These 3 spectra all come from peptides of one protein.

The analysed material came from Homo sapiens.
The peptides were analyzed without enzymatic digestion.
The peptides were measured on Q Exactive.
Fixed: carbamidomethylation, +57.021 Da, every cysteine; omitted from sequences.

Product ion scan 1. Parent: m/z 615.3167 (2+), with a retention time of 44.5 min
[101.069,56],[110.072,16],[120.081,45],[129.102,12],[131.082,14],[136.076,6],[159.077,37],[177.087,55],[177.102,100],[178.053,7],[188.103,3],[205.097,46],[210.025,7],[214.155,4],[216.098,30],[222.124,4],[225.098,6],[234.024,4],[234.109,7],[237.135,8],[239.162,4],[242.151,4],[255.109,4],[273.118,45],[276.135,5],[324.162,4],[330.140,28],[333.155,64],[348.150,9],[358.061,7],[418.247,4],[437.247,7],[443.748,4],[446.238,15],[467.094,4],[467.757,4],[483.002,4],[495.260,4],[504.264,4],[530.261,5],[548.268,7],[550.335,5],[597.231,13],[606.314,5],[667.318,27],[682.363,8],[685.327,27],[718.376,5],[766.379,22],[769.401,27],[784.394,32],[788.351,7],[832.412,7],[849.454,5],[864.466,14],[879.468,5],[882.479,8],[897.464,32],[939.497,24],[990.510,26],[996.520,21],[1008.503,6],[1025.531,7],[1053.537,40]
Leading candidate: GFQIVHSLGGGTG
ID confidence: secure, 99%
What each peak is:
[101.069,56] = Imm-Q,[110.072,16] = Imm-H,[120.081,45] = Imm-F,[129.102,12] = n/a,[131.082,14] = n/a,[136.076,6] = n/a,[159.077,37] = y2-H2O,[177.087,55] = y2,[177.102,100] = a2,[178.053,7] = n/a,[188.103,3] = n/a,[205.097,46] = b2,[210.025,7] = n/a,[214.155,4] = int. QI-CO,[216.098,30] = y3-H2O,[222.124,4] = n/a,[225.098,6] = int. HS,[234.024,4] = n/a,[234.109,7] = y3,[237.135,8] = int. VH,[239.162,4] = n/a,[242.151,4] = int. QI,[255.109,4] = n/a,[273.118,45] = y4-H2O,[276.135,5] = int. FQ,[324.162,4] = n/a,[330.140,28] = y5-H2O,[333.155,64] = b3,[348.150,9] = y5,[358.061,7] = n/a,[418.247,4] = a4,[437.247,7] = int. IVHS,[443.748,4] = n/a,[446.238,15] = b4,[467.094,4] = n/a,[467.757,4] = n/a,[483.002,4] = n/a,[495.260,4] = n/a,[504.264,4] = y11-H2O^2,[530.261,5] = y7-H2O,[548.268,7] = y7,[550.335,5] = n/a,[597.231,13] = n/a,[606.314,5] = p-H2O^2,[667.318,27] = y8-H2O,[682.363,8] = b6,[685.327,27] = y8,[718.376,5] = n/a,[766.379,22] = y9-H2O,[769.401,27] = b7,[784.394,32] = y9,[788.351,7] = n/a,[832.412,7] = n/a,[849.454,5] = n/a,[864.466,14] = b8-H2O,[879.468,5] = y10-H2O,[882.479,8] = b8,[897.464,32] = y10,[939.497,24] = b9,[990.510,26] = n/a,[996.520,21] = b10,[1008.503,6] = y11-NH3,[1025.531,7] = y11,[1053.537,40] = b11

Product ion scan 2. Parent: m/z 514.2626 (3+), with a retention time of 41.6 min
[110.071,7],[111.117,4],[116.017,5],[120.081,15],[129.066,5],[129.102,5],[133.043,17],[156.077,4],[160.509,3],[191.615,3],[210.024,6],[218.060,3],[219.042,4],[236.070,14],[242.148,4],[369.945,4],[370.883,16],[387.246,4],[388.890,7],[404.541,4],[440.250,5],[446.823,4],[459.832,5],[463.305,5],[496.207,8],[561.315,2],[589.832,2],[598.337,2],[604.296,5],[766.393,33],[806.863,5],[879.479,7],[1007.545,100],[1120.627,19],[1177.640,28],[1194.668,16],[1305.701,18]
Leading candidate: MREIVHIQIGQCG
ID confidence: secure, 99%
What each peak is:
[110.071,7] = Imm-H,[111.117,4] = n/a,[116.017,5] = n/a,[120.081,15] = n/a,[129.066,5] = n/a,[129.102,5] = n/a,[133.043,17] = Imm-C(cam),[156.077,4] = n/a,[160.509,3] = n/a,[191.615,3] = n/a,[210.024,6] = n/a,[218.060,3] = y2-H2O,[219.042,4] = n/a,[236.070,14] = y2,[242.148,4] = int. IQ,[369.945,4] = n/a,[370.883,16] = n/a,[387.246,4] = n/a,[388.890,7] = n/a,[404.541,4] = n/a,[440.250,5] = b7^2,[446.823,4] = n/a,[459.832,5] = n/a,[463.305,5] = n/a,[496.207,8] = n/a,[561.315,2] = n/a,[589.832,2] = n/a,[598.337,2] = n/a,[604.296,5] = n/a,[766.393,33] = b6,[806.863,5] = n/a,[879.479,7] = b7,[1007.545,100] = b8,[1120.627,19] = b9,[1177.640,28] = b10,[1194.668,16] = n/a,[1305.701,18] = b11

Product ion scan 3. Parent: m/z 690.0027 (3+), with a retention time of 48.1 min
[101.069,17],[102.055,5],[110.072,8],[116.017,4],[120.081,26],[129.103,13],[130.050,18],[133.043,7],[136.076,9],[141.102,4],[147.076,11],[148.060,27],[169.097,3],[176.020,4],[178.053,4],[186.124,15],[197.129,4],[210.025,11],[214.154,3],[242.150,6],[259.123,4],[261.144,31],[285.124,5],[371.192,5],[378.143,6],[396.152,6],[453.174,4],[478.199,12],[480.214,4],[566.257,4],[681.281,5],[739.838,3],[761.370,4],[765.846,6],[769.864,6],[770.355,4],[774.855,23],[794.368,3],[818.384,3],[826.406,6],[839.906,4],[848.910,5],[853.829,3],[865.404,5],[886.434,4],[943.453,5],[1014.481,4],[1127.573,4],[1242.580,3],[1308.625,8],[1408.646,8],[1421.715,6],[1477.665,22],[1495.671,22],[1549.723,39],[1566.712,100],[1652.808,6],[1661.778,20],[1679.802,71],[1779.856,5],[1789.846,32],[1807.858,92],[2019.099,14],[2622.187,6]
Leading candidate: EEHGIDLAGSDRGASALQLE
ID confidence: secure, 99%
What each peak is:
[101.069,17] = Imm-Q,[102.055,5] = a1,[110.072,8] = Imm-H,[116.017,4] = n/a,[120.081,26] = n/a,[129.103,13] = n/a,[130.050,18] = y1-H2O,[133.043,7] = n/a,[136.076,9] = n/a,[141.102,4] = n/a,[147.076,11] = n/a,[148.060,27] = y1,[169.097,3] = n/a,[176.020,4] = n/a,[178.053,4] = n/a,[186.124,15] = n/a,[197.129,4] = n/a,[210.025,11] = n/a,[214.154,3] = int. LQ-CO,[242.150,6] = int. LQ,[259.123,4] = n/a,[261.144,31] = y2,[285.124,5] = n/a,[371.192,5] = y3-H2O,[378.143,6] = b3-H2O,[396.152,6] = b3,[453.174,4] = b4,[478.199,12] = n/a,[480.214,4] = n/a,[566.257,4] = b5,[681.281,5] = b6,[739.838,3] = n/a,[761.370,4] = n/a,[765.846,6] = n/a,[769.864,6] = n/a,[770.355,4] = n/a,[774.855,23] = b16-H2O^2,[794.368,3] = b7,[818.384,3] = n/a,[826.406,6] = n/a,[839.906,4] = n/a,[848.910,5] = n/a,[853.829,3] = n/a,[865.404,5] = b8,[886.434,4] = n/a,[943.453,5] = n/a,[1014.481,4] = n/a,[1127.573,4] = n/a,[1242.580,3] = n/a,[1308.625,8] = n/a,[1408.646,8] = b14,[1421.715,6] = n/a,[1477.665,22] = b15-H2O,[1495.671,22] = b15,[1549.723,39] = n/a,[1566.712,100] = b16,[1652.808,6] = n/a,[1661.778,20] = b17-H2O,[1679.802,71] = b17,[1779.856,5] = a18,[1789.846,32] = b18-H2O,[1807.858,92] = b18,[2019.099,14] = n/a,[2622.187,6] = n/a

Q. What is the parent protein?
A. Tubulin beta-1 chain (TUBB1, Q9H4B7).

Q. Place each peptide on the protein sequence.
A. MREIVHIQIGQCG (1-13), EEHGIDLAGSDRGASALQLE (26-45), GFQIVHSLGGGTG (132-144).

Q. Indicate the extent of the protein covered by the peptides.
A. They cover 46 of 451 residues (10%).